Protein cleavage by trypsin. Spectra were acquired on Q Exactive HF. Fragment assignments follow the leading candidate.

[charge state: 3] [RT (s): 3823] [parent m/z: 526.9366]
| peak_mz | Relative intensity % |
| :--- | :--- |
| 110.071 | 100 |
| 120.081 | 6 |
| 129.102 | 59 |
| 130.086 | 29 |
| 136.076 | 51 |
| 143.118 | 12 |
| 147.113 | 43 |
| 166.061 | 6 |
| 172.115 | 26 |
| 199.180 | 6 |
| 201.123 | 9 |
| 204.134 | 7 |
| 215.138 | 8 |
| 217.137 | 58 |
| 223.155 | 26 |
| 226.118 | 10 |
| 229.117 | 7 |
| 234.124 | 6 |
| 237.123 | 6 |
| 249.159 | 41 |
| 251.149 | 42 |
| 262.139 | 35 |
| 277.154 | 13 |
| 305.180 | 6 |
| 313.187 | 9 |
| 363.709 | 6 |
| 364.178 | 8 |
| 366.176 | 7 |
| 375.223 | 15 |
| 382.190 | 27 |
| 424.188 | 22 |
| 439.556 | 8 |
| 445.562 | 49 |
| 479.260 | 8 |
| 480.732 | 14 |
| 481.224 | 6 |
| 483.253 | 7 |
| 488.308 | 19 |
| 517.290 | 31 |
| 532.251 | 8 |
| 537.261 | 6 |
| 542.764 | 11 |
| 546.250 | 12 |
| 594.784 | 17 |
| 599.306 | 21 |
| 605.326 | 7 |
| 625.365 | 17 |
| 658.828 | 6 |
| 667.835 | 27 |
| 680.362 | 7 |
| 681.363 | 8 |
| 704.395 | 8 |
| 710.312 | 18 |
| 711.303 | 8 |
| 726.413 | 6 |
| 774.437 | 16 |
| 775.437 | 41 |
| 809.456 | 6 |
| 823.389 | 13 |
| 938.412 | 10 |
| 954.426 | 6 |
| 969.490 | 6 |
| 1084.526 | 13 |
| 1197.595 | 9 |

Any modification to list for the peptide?
No modifications to list.

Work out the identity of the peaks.
147.113: y1 +K | 262.139: y2 +D | 375.223: y3 +I | 488.308: y4 +L | 625.365: y5 +H | 313.187: y5++ | 726.413: y6 +T | 363.709: y6++ | 969.490: y8 +EN | 1084.526: y9 +D | 542.764: y9++ | 1197.595: y10 +L | 599.306: y10++ | 667.835: y11++ +H | 445.562: y11+++ | 483.253: y12+++ +L | 382.190: b3 +MLH | 954.426: b8 | 546.250: b9++ +H | 129.102: y1-H2O | 130.086: y1-NH3 | 658.828: y11-H2O++ | 364.178: b3-H2O | 217.137: a2 | 201.123: int(LD-CO) | 223.155: int(LH-CO) | 229.117: int(LD) | 251.149: int(LH) | 366.176: int(HLD) | 479.260: int(LHLD) | 110.071: Imm-H

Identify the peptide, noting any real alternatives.
MLHLDENTHLIDK
Confidence: almost certain